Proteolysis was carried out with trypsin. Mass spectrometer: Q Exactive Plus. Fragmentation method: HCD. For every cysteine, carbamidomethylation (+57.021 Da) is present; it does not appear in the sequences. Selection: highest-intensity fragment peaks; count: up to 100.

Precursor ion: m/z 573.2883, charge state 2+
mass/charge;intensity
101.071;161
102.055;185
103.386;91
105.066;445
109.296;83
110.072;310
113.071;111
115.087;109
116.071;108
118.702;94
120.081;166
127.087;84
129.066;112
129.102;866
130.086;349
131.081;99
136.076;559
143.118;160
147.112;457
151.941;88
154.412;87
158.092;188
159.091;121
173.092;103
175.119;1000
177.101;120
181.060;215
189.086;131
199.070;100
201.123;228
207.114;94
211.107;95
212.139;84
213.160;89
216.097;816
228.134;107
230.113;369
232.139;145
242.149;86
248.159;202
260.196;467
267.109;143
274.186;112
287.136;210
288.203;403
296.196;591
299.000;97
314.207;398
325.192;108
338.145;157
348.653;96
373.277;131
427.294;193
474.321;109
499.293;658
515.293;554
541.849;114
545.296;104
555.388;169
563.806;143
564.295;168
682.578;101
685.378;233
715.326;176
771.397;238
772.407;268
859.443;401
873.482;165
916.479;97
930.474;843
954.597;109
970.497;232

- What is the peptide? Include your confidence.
  SQASSWPVAGR
Reliability: 99%

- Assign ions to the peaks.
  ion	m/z
y1	175.119
y2	232.139
y5	499.293
y6	685.378
y7	772.407
y8	859.443
y9	930.474
b2	216.097
b3	287.136
y1-NH3	158.092
b2-NH3	199.070
int. VAG	228.134
Q immonium	101.071
W immonium	159.091

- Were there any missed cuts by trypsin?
  No missed sites.

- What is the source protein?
  Exocyst complex component Sec3 PIP2-binding N-terminal domain-containing protein (AXG93_1409s1160, A0A176WIH2), residues 37 to 47.

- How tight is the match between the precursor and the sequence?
  Computed m/z 573.2885, giving -0.4 ppm error.

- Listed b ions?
  b2 and b3.